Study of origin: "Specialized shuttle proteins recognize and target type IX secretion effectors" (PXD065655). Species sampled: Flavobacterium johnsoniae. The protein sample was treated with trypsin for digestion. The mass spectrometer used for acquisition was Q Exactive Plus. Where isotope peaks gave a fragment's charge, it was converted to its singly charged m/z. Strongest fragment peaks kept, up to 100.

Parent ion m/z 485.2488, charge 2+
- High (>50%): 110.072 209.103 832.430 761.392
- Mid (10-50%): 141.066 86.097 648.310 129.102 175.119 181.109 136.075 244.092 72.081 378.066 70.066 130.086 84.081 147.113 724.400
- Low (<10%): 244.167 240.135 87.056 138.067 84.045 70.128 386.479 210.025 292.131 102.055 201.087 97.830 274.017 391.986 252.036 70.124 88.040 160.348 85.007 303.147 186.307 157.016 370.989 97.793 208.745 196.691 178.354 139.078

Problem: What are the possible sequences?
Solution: HAISWAER [98%]

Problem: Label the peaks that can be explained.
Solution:
84.045 E-H2O immonium
86.097 L/I immonium
102.055 E immonium
110.072 H immonium
175.119 y1
181.109 a2
201.087 int AE
209.103 b2
648.310 y5
761.392 y6
832.430 y7

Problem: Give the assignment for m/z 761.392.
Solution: m/z 761.392, ion y6, the last 6 residues (ISWAER), charge 1+.

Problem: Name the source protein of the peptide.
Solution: Small ribosomal subunit protein bS6 (rpsF, A5FE77), residues 96 to 103.

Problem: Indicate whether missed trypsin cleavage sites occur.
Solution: Zero missed sites.

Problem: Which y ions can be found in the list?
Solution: y1, y5, y6 and y7.